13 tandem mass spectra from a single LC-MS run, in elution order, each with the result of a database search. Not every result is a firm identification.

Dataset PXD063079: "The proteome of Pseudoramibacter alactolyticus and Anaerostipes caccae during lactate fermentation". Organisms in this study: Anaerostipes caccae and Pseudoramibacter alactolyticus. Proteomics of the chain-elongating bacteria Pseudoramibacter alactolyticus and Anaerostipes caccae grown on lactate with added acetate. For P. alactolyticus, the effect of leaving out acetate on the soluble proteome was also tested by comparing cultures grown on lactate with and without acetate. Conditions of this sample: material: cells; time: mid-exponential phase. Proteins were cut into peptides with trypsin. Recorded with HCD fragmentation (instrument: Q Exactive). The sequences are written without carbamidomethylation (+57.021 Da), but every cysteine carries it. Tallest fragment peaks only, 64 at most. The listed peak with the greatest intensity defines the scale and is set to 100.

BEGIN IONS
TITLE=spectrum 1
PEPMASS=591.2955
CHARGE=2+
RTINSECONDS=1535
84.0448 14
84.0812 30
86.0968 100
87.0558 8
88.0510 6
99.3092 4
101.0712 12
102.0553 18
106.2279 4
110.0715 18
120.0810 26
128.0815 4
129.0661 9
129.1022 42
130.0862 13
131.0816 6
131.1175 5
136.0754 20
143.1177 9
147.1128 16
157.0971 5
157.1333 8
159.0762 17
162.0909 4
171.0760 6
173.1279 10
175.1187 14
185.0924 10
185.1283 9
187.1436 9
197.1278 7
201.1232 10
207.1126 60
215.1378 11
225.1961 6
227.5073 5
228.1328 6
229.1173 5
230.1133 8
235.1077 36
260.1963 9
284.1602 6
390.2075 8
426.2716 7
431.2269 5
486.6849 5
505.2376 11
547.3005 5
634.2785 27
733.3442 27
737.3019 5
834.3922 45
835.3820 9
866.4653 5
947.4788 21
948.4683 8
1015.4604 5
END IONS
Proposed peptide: SFLTVEDSQR 0.98
Chemical formula: C50H80N14O19
Calculated mass: 1180.5724 Da
Matched intensity: 58%
Protein: Anaerobic ribonucleoside-triphosphate reductase (nrdD, E6MF34)
Ions assigned: 86.0968 = Imm-L/I, 207.1126 = a2, 834.3922 = y7, 235.1077 = b2, 733.3442 = y6, 634.2785 = y5, 120.0810 = Imm-F, 947.4788 = y8, 102.0553 = Imm-E, 175.1187 = y1, 84.0448 = Imm-E-H2O, 101.0712 = Imm-Q, 215.1378 = int(LT), 505.2376 = y4, 201.1232 = int(TV), 173.1279 = int(TV-CO), 187.1436 = int(LT-CO), 390.2075 = y3, 197.1278 = int(LT-H2O), 431.2269 = b4-H2O, 229.1173 = int(VE)

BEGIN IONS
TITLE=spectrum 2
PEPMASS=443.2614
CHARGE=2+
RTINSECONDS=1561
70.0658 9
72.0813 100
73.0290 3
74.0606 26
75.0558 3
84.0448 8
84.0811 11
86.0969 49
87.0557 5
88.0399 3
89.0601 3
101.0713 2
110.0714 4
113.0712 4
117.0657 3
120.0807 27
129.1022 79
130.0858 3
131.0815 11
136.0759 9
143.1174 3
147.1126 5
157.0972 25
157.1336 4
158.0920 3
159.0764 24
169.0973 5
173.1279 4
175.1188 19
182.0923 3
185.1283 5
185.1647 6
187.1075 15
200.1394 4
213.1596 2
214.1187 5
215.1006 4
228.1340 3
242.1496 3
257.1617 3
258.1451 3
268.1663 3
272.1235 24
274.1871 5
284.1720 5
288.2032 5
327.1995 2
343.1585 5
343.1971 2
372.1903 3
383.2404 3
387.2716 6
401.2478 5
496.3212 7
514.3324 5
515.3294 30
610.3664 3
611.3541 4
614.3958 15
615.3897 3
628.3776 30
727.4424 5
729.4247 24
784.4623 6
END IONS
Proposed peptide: GVDVAGIVR 0.85
Chemical formula: C38H68N12O12
Calculated mass: 884.5080 Da
Matched intensity: 60%
Protein: GGGtGRT protein (HMP0721_1177, E6MGP4)
Ions assigned: 72.0813 = Imm-V, 129.1022 = a2, 86.0969 = Imm-L/I, 515.3294 = y5, 157.0972 = b2, 729.4247 = y7, 272.1235 = b3, 175.1188 = y1, 614.3958 = y6, 187.1075 = int(VD-CO), 387.2716 = y3, 185.1647 = int(IV-CO), 343.1585 = int(DVAG), 274.1871 = y2, 215.1006 = int(VD), 88.0399 = Imm-D, 228.1340 = int(VAG), 158.0920 = y1-NH3, 242.1496 = int(AGI), 257.1617 = y2-NH3, 213.1596 = int(IV)

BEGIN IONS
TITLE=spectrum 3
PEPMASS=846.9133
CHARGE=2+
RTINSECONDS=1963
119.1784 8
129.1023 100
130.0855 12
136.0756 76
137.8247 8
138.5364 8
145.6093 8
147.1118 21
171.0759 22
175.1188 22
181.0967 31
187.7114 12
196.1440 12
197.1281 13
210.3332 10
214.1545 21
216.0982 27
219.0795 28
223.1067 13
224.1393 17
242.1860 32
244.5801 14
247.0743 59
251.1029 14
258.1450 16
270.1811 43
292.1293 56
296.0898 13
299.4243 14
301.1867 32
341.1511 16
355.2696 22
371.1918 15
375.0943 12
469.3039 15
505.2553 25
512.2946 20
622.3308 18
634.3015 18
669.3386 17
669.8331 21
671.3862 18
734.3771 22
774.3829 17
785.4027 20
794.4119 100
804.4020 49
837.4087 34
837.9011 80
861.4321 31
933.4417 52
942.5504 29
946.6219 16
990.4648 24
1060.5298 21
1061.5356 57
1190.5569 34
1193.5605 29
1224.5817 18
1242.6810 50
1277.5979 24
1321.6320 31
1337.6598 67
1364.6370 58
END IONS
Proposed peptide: TGGISSSIESFDHTVR 0.95
Chemical formula: C71H113N21O27
Calculated mass: 1691.8115 Da
Matched intensity: 18%
Protein: Peptidase M16 inactive domain protein (HMP0721_0446, E6MEL3)
Ions assigned: 837.9011 = parent-H2O++, 1364.6370 = y12, 1190.5569 = y10, 861.4321 = y7, 216.0982 = b3, 990.4648 = y8, 1277.5979 = y11, 175.1188 = y1, 512.2946 = y4, 774.3829 = y6

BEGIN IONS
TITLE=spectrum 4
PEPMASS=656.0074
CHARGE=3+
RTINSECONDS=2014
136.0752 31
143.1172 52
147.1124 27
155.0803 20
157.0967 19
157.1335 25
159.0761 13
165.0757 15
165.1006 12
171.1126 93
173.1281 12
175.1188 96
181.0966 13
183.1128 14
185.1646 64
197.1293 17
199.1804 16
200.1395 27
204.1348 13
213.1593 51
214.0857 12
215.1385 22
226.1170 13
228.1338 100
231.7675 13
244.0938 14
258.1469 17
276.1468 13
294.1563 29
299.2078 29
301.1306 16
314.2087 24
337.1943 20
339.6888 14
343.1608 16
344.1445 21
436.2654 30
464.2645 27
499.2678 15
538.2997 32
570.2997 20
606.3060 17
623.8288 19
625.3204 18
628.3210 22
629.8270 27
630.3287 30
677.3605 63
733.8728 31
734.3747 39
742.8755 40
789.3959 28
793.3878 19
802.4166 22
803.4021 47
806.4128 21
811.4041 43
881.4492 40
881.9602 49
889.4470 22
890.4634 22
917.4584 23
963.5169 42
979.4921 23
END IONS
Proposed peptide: no peptide assigned

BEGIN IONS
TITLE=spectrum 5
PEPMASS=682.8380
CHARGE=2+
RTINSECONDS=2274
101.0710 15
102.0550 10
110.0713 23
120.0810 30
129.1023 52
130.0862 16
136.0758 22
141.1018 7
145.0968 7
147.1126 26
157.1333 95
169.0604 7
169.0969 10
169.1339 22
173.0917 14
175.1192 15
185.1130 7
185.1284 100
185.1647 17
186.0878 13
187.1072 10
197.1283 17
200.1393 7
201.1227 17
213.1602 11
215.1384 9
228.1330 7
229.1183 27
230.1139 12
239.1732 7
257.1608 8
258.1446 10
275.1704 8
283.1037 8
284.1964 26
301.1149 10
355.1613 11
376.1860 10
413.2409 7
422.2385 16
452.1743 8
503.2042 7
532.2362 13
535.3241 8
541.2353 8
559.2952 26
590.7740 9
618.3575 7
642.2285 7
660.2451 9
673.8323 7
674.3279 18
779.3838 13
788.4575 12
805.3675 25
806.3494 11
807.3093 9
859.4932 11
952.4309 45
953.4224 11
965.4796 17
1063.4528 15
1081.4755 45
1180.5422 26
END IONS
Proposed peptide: QGDVSVEDFLQK 0.95
Chemical formula: C59H93N15O22
Calculated mass: 1363.6620 Da
Matched intensity: 25%
Protein: Glutamate--tRNA ligase (gltX, E6MEH5)
Ions assigned: 129.1023 = y1-H2O, 120.0810 = Imm-F, 147.1126 = y1, 674.3279 = parent-NH3++, 965.4796 = y8, 130.0862 = y1-NH3, 101.0710 = a1, 186.0878 = b2, 779.3838 = y6, 102.0550 = Imm-E, 258.1446 = y2-NH3, 301.1149 = b3, 257.1608 = y2-H2O, 283.1037 = b3-H2O, 535.3241 = y4, 275.1704 = y2, 673.8323 = parent-H2O++, 169.0604 = b2-NH3

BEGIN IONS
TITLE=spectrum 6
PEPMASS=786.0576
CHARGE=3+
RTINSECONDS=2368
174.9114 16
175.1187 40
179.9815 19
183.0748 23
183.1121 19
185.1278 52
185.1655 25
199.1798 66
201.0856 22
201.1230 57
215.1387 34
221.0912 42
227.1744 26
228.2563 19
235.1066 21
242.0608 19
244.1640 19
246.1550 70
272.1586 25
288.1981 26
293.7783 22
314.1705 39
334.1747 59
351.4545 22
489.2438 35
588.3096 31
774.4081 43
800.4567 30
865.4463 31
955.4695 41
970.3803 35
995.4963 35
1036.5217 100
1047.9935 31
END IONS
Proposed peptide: GYIIAGEDGKTNTPGFFVAGDAR 0.90
Chemical formula: C105H158N28O34
Calculated mass: 2355.1495 Da
Matched intensity: 35%
Protein: Thioredoxin reductase (trxB, E6MEP7)
Ions assigned: 1036.5217 = y10, 246.1550 = y2, 334.1747 = b3, 221.0912 = b2, 955.4695 = y19++, 175.1187 = y1, 489.2438 = y5, 588.3096 = y6

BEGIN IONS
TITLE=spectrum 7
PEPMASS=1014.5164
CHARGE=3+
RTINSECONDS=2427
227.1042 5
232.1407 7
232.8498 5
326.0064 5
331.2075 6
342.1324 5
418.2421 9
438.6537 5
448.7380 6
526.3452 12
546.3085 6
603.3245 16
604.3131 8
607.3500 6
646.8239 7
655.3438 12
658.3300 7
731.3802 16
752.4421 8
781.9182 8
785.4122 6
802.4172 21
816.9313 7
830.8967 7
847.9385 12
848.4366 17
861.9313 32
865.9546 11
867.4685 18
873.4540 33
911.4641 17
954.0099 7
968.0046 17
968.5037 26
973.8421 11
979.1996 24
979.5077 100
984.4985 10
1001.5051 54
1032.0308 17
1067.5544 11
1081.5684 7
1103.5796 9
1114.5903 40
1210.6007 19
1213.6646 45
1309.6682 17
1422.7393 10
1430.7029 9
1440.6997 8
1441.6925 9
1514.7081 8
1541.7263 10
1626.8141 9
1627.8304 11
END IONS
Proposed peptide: RAGIK(ac)PEDVDEVLM(ox)GCVLQAAQGQSVGR 0.85; alternatively (ac)-RAGIKPEDVDEVLM(ox)GCVLQAAQGQSVGR 0.05
The doubt is over which residue is modified.
Chemical formula: C126H213N39O44S2
Calculated mass: 3040.5070 Da
Matched intensity: 33%
Protein: Acetyl-CoA acetyltransferase (HMP0721_1667, E6MHW2)
Ions assigned for the first candidate: 1001.5051 = y10, 1213.6646 = y12, 1114.5903 = y11, 873.4540 = y9, 802.4172 = y8, 603.3245 = y6, 731.3802 = y7, 984.4985 = y10-NH3, 1430.7029 = y14, 418.2421 = y4, 232.1407 = y2, 331.2075 = y3, 546.3085 = y5, 342.1324 = int(PED)

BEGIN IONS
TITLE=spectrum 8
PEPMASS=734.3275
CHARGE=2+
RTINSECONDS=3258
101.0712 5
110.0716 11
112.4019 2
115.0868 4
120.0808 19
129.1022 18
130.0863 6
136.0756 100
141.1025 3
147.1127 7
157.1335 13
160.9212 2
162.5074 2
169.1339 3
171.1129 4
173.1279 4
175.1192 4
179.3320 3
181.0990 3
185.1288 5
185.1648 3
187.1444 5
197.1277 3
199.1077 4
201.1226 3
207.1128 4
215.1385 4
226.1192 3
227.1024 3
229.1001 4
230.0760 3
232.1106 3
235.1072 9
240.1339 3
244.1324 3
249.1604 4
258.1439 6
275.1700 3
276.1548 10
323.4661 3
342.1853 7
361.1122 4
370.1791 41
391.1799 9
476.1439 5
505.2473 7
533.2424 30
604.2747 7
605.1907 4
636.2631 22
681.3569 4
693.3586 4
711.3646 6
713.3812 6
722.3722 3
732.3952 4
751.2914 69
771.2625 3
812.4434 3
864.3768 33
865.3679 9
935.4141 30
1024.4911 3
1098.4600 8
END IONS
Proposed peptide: GQSLM(ox)ADLEACEK 0.55
Ions assigned: 864.3768 = y7, 533.2424 = b5, 935.4141 = y8, 636.2631 = y5, 129.1022 = y1-H2O, 276.1548 = y2, 604.2747 = b6, 147.1127 = y1, 505.2473 = a5, 258.1439 = y2-H2O, 130.0863 = y1-NH3, 101.0712 = Imm-Q

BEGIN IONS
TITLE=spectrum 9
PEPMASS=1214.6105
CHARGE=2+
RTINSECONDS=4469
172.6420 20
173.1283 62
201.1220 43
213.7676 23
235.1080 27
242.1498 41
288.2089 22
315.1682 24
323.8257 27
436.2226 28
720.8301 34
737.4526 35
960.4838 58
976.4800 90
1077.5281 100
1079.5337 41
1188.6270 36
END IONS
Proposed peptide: unknown

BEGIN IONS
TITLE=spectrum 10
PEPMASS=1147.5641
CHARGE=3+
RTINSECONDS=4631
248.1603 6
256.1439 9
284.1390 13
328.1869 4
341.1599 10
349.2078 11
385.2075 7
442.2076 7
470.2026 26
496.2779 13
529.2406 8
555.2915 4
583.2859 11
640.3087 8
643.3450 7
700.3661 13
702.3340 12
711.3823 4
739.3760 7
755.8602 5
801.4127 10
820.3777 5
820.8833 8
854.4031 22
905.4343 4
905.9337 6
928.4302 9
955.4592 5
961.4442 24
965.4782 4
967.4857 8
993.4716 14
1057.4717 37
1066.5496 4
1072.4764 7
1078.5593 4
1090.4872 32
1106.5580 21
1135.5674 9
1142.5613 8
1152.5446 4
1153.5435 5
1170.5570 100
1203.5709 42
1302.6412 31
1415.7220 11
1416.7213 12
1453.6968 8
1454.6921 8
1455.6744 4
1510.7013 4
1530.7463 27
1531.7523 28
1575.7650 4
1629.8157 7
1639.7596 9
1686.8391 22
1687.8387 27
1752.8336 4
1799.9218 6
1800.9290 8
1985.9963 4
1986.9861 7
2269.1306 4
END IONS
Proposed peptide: unidentified

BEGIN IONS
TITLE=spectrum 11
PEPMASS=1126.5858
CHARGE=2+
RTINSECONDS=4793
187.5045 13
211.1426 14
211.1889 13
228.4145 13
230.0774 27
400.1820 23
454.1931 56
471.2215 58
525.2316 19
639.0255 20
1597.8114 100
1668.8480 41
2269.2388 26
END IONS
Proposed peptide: DNLGAIAPFFGELNDLTLFGK 0.90
Chemical formula: C105H158N24O31
Calculated mass: 2251.1525 Da
Matched intensity: 72%
Protein: Cupin domain protein (HMP0721_2383, E6MK47)
Ions assigned: 1597.8114 = y14, 471.2215 = b5, 454.1931 = b5-NH3, 1668.8480 = y15, 230.0774 = b2, 400.1820 = b4

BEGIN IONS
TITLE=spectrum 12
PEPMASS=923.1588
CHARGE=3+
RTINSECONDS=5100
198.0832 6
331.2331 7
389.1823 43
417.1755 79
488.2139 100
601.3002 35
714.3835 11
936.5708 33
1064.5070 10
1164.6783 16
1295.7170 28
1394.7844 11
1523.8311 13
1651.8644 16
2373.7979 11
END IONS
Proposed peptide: unidentified

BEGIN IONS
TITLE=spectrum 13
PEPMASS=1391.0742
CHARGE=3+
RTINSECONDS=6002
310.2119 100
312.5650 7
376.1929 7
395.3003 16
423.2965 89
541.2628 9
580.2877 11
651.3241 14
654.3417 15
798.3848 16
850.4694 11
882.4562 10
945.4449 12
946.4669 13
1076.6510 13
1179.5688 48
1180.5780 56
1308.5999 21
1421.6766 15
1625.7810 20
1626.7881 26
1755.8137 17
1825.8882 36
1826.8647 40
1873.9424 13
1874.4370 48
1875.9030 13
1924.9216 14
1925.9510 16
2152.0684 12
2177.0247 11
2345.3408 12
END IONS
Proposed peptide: IGVLPSGADLIIDK(ac)VAAETDLLVAEGFIEPHFFAGFSGGR 0.85
Chemical formula: C193H296N46O57
Calculated mass: 4170.1677 Da
Matched intensity: 53%
Protein: Uncharacterized protein (HMP0721_1535, E6MHQ0)
Ions assigned: 310.2119 = int(VLP), 1180.5780 = y11 isotope, 1179.5688 = y11, 1825.8882 = y17, 1626.7881 = y15 isotope, 1308.5999 = y12, 1625.7810 = y15, 798.3848 = y8, 1421.6766 = y13, 651.3241 = y7, 1924.9216 = y18, 945.4449 = y9, 580.2877 = y6, 541.2628 = int(PSGADL), 376.1929 = y4